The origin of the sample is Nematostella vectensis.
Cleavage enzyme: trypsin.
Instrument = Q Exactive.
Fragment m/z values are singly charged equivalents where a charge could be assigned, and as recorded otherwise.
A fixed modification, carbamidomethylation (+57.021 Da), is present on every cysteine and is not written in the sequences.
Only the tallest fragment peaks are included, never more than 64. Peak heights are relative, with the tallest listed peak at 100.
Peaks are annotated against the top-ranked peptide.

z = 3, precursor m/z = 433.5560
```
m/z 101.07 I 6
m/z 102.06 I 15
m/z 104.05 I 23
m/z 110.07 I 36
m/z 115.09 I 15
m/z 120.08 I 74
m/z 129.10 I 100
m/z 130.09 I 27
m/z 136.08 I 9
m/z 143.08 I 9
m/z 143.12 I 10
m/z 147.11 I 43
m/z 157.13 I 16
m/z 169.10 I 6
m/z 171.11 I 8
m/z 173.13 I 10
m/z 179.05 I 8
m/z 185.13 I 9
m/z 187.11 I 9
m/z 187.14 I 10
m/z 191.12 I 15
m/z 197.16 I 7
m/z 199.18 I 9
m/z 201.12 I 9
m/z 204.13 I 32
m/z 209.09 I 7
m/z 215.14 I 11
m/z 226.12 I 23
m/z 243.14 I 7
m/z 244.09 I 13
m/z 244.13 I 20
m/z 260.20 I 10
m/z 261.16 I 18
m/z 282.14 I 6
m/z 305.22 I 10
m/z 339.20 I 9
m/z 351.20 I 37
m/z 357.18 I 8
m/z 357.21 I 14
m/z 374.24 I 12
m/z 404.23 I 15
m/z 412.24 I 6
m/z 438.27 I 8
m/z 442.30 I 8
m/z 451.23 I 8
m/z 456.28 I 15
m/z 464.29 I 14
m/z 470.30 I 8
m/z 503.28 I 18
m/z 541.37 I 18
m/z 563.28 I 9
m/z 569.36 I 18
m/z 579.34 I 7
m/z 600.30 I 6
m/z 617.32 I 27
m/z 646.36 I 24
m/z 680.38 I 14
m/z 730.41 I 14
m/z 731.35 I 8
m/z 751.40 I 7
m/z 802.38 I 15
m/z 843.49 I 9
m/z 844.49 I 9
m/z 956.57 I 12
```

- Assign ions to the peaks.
  147.11 [y1], 204.13 [y2], 351.20 [y3], 464.29 [y4], 404.23 [b3], 129.10 [y1-H2O], 130.09 [y1-NH3], 187.11 [y2-NH3], 120.08 [b2-H2O^2], 357.18 [internal-NEL], 101.07 [imm Q], 102.06 [imm E], 104.05 [imm M]

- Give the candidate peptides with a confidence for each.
  KQFMGNELFGK
Estimated confidence: 99%

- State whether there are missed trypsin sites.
  1; cleavage was missed after K1.

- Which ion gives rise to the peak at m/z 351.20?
  m/z: 351.20 | Ion: y3 | Description: the last 3 residues (FGK), charge 1+